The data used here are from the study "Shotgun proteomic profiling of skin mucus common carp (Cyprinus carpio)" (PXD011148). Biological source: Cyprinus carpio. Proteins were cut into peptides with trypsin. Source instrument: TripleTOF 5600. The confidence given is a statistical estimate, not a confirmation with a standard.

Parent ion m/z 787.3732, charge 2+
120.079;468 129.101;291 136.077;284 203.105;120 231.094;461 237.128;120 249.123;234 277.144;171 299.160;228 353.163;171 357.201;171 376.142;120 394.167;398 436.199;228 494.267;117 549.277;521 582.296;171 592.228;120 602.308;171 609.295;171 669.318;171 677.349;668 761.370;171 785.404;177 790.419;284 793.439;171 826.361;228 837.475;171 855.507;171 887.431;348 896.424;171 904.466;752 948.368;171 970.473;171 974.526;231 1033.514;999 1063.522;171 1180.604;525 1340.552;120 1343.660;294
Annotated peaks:
- 436.199: y3 +TC(cam)R
- 549.277: y4 +L
- 677.349: y5 +Q
- 790.419: y6 +I
- 904.466: y7 +N
- 1033.514: y8 +E
- 1343.660: y10 +YF
- 231.094: b2 +TE
- 394.167: b3 +Y
- 887.431: y7-NH3
- 203.105: a2
- 120.079: Imm-F
- 136.077: Imm-Y
First choice: TEYFENIQLTC(cam)R
Probability correct: 0.99
Modified residues: carbamidomethylation on C11; Formula: C68H104N18O23S; Theoretical neutral mass: 1572.7242 Da; Explained intensity: 53%; Cleavages seen: 8 of 11; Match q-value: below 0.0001; Precursor neutral mass: 1572.732 Da; Order not fixed by the main ion series: T1-E2, T10-R12